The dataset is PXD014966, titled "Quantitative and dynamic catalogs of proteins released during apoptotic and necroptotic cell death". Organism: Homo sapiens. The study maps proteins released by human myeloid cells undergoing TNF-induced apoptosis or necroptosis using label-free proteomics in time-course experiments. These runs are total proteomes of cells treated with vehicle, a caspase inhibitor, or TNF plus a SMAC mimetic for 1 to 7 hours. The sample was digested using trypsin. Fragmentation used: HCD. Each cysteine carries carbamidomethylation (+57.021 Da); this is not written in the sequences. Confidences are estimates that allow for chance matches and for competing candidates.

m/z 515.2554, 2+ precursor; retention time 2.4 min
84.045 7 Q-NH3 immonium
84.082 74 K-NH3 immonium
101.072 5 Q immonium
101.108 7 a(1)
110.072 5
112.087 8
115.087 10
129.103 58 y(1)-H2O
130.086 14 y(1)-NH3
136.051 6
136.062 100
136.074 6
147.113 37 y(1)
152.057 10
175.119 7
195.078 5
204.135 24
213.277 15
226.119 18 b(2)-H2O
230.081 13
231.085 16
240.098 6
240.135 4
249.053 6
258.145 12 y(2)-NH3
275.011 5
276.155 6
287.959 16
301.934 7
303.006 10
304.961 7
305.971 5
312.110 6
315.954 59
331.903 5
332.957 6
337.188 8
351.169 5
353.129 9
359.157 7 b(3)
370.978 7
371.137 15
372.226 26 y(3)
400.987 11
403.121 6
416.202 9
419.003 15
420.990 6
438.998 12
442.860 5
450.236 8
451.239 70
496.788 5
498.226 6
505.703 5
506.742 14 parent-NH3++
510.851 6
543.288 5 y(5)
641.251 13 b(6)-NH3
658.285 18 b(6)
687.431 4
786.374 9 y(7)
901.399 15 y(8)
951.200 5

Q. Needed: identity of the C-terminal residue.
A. Lysine, K.

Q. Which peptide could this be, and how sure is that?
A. KDDQGNPQK - fairly high